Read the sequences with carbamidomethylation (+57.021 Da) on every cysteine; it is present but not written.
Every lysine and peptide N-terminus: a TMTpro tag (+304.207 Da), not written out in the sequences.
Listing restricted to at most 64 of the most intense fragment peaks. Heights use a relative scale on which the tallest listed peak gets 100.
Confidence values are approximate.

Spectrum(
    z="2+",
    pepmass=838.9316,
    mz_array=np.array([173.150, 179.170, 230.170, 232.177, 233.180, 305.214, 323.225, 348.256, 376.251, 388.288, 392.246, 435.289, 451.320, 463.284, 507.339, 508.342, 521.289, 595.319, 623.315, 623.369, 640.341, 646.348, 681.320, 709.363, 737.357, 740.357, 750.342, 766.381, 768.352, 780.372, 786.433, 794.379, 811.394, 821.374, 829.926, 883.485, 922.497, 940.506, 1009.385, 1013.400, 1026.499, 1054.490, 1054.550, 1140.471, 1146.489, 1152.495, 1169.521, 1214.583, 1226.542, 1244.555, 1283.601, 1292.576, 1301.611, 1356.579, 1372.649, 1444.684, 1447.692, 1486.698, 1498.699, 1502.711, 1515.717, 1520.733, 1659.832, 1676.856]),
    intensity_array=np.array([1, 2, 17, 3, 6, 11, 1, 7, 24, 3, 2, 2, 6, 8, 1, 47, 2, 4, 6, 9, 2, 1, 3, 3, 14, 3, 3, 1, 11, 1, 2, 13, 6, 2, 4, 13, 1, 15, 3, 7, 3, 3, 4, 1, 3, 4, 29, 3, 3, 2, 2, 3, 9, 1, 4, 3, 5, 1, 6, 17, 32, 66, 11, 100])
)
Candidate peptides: {"ASCNGPYDGK": "high, 99%"}
Formula: C59[13C]14H115N15[15N]4O23S; Calculated monoisotopic mass: 1675.8485 Da; Mass error: +0.1 ppm; Intensity explained: 60%; Bond coverage: 9 of 9; Observed mass: 1675.849 Da
Annotation: 451.320 is y1, 508.342 is y2, 623.369 is y3, 786.433 is y4, 883.485 is y5, 940.506 is y6, 1054.550 is y7, 1214.583 is y8, 1301.611 is y9, 376.251 is b1, 463.284 is b2, 623.315 is b3, 737.357 is b4, 794.379 is b5, 1054.490 is b7, 1169.521 is b8, 1226.542 is b9, 922.497 is y6-H2O, 1283.601 is y9-H2O, 1152.495 is b8-NH3, 348.256 is a1, 435.289 is a2, 595.319 is a3, 709.363 is a4, 766.381 is a5, 1026.499 is a7, 829.926 is precursor-H2O(2+), 1676.856 is precursor, 305.214 is intact tag

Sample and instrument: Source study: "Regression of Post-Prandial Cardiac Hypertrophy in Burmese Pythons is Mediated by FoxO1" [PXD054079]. Source species: Python bivittatus. The sample: material: heart ventricle tissue; mixed: pooled feeding timepoints (TMT multiplex). The sample was digested using trypsin. Acquisition was done on Q Exactive HF-X. Where isotope peaks gave a fragment's charge, it was converted to its singly charged m/z.